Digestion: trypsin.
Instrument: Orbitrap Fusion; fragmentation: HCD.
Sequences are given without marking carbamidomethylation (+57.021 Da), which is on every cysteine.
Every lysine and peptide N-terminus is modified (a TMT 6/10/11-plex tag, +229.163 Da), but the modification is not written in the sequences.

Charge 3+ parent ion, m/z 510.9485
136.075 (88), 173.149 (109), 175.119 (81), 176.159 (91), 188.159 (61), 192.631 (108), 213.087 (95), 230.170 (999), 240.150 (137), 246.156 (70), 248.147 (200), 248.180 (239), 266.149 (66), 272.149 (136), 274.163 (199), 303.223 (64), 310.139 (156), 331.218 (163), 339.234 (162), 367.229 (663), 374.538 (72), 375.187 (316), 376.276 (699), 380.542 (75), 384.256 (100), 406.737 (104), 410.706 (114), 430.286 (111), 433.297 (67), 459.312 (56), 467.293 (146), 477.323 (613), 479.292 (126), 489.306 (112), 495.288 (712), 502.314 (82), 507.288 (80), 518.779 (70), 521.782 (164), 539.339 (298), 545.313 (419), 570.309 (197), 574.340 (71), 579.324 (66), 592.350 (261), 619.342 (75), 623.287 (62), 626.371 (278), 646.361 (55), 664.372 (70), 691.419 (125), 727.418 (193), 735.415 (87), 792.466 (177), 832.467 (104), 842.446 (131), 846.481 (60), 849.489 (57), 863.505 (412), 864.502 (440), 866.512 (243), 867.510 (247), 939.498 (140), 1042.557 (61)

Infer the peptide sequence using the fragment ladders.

Charge 3+ and m/z 510.9485 put the neutral mass of the precursor at 1529.824 Da.

Reading from the C-terminal end, the y series starts at water plus a proton (19.018):
y1 376.276: +357.258 = K(+229.16)
y2 539.339: +163.063 = Y
y3 626.371: +87.032 = S
y4 727.418: +101.047 = T
y5 842.446: +115.028 = D
y6 939.498: +97.052 = P
Remaining mass between the last y ion and MH+: 591.33 = a gap of unknown composition

With a proton (1.007) as the starting point, the b ladder from the N-terminus reads:
b1 367.229: +366.222 = H with the terminal +229.16
b2 495.288: +128.059 = Q

The complement of y 939.498 lies 97.05 from b 495.288: P

Sequence matched: HQPPDTSYK (theoretical mass 1529.824 Da).

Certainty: 99%
Assigned peaks: 376.276: y1, 539.339: y2, 626.371: y3, 727.418: y4, 842.446: y5, 939.498: y6, 518.779: y7++, 367.229: b1, 495.288: b2, 248.147: b2++, 339.234: a1, 467.293: a2, 310.139: int. PPD, 136.075: imm. Y, 230.170: whole tag